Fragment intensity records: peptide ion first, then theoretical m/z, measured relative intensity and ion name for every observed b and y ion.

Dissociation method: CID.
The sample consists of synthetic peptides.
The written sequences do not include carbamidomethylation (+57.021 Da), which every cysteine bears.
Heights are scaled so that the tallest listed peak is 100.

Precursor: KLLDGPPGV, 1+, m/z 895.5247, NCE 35
272.160 | 10 y3
355.270 | 8 b3
369.213 | 74 y4
426.235 | 35 y5
470.297 | 100 b4
527.319 | 14 b5
541.262 | 7 y6
624.372 | 18 b6
654.346 | 17 y7
721.424 | 5 b7
767.430 | 16 y8
778.446 | 18 b8

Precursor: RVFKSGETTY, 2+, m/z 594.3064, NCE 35
182.081 | 9 y1
256.177 | 15 b2
283.129 | 35 y2
309.690 | 2 b5^2+
338.200 | 3 b6^2+
384.177 | 17 y3
393.187 | 4 y7^2+
403.245 | 89 b3
453.246 | 46 b8^2+
503.769 | 76 b9^2+
513.219 | 100 y4
516.256 | 2 y9^2+
531.340 | 87 b4
570.241 | 8 y5
618.372 | 13 b5
657.273 | 13 y6
675.394 | 17 b6
785.368 | 14 y7
804.436 | 98 b7
905.484 | 29 b8
932.436 | 7 y8
1006.532 | 5 b9
1031.504 | 8 y9

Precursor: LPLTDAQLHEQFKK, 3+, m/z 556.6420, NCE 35
211.144 | 8 b2
275.208 | 1 y2
275.671 | 1 y4^2+
324.228 | 3 b3
340.192 | 1 y5^2+
408.722 | 2 y6^2+
422.276 | 1 y3
425.276 | 3 b4
465.264 | 2 y7^2+
495.274 | 3 b9^2+
529.293 | 4 y8^2+
540.303 | 5 b5
550.335 | 2 y4
564.812 | 10 y9^2+
611.340 | 1 b6
622.325 | 12 y10^2+
623.825 | 2 b11^2+
672.849 | 55 y11^2+
679.377 | 6 y5
697.359 | 3 b12^2+
729.391 | 100 y12^2+
739.398 | 2 b7
761.407 | 18 b13^2+
777.917 | 62 y13^2+
816.436 | 2 y6
852.483 | 1 b8
929.520 | 1 y7
989.541 | 1 b9
1057.579 | 1 y8
1118.584 | 1 b10
1128.616 | 1 y9
1246.643 | 1 b11
1344.691 | 1 y11
1393.711 | 1 b12

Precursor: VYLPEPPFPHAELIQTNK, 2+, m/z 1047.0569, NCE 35
362.203 | 1 y3
376.223 | 1 b3
473.276 | 1 b4
490.262 | 2 y4
527.288 | 1 y9^2+
575.814 | 1 y10^2+
602.318 | 3 b5
603.346 | 2 y5
649.349 | 1 y11^2+
689.346 | 1 b12^2+
697.875 | 1 y12^2+
699.371 | 1 b6
716.430 | 2 y6
746.401 | 100 y13^2+
796.424 | 1 b7
802.430 | 3 b14^2+
845.473 | 2 y7
859.449 | 77 y15^2+
866.459 | 1 b15^2+
916.510 | 31 y8
943.492 | 5 b8
997.523 | 2 y17^2+
1040.545 | 1 b9
1053.569 | 1 y9
1150.621 | 12 y10
1177.604 | 1 b10
1248.641 | 1 b11
1297.690 | 1 y11
1377.684 | 2 b12
1394.743 | 3 y12
1490.768 | 2 b13
1491.795 | 32 y13
1603.852 | 5 b14
1620.838 | 2 y14
1717.891 | 9 y15
1731.911 | 2 b15
1830.975 | 1 y16
1832.958 | 1 b16
1947.001 | 1 b17

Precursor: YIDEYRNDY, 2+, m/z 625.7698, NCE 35
182.081 | 1 y1
277.155 | 21 b2
284.130 | 1 y4^2+
297.108 | 2 y2
392.182 | 9 b3
411.151 | 2 y3
430.183 | 1 y6^2+
477.719 | 1 b7^2+
487.696 | 1 y7^2+
521.224 | 9 b4
535.233 | 22 b8^2+
544.238 | 2 y8^2+
567.252 | 12 y4
684.288 | 3 b5
730.315 | 22 y5
840.389 | 5 b6
859.358 | 13 y6
954.432 | 3 b7
974.385 | 100 y7
1069.458 | 7 b8
1087.469 | 3 y8

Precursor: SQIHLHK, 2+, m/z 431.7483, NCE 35
147.113 | 16 y1
216.098 | 90 b2
284.172 | 23 y2
290.166 | 1 b5^2+
324.203 | 6 y5^2+
329.182 | 18 b3
358.696 | 5 b6^2+
388.232 | 11 y6^2+
397.256 | 35 y3
466.241 | 32 b4
534.315 | 70 y4
579.325 | 38 b5
647.399 | 100 y5
716.384 | 77 b6
775.457 | 1 y6